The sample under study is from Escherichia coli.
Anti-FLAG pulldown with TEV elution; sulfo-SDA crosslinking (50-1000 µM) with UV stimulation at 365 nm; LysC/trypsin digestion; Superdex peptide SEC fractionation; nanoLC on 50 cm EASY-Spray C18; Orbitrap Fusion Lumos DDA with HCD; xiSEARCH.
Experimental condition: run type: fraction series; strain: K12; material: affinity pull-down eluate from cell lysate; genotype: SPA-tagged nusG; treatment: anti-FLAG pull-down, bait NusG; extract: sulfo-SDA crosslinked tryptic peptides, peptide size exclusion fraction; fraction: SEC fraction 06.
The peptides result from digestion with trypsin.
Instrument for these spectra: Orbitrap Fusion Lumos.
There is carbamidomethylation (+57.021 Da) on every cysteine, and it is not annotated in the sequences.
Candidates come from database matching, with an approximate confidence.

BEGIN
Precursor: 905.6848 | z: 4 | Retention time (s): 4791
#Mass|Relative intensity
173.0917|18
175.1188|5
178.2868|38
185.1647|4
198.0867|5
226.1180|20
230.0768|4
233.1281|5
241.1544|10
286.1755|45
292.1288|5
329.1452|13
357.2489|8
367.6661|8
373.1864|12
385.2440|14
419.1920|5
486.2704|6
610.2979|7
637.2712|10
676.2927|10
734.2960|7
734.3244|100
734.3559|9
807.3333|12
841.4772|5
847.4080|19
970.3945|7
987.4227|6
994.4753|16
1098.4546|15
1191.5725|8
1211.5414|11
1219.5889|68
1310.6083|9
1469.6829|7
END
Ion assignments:
* 175.1188 = y1
* 637.2712 = y6
* 734.3244 = y7
* 367.6661 = y7^2
* 847.4080 = y8
* 994.4753 = y9
* 1219.5889 = y11
* 610.2979 = y11^2
* 1469.6829 = y13
* 173.0917 = b2
* 286.1755 = b3
* 385.2440 = b4
* 1191.5725 = b11
* 357.2489 = a4
* 226.1180 = internal PQ
* 230.0768 = internal ND
* 292.1288 = internal YQ
* 329.1452 = internal AEQ
* 373.1864 = internal PQF
* 419.1920 = internal PYSA
* 486.2704 = internal PQFL
* 676.2927 = internal PYSAEQ
Likeliest peptide: TALVPYSAEQMYQLVNDVQSYPQFLPGCTGSR
Est. probability: 90%
PTMs: only the fixed ones | Molecular formula: C160H243N41O51S2 | Calculated mass: 3618.7123 Da | Precursor error: -0.6 ppm | Share of listed intensity explained: 74% | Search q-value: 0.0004 | Source protein: Ribosome association toxin RatA (ratA, P0AGL5) | Precursor neutral mass: 3618.710 Da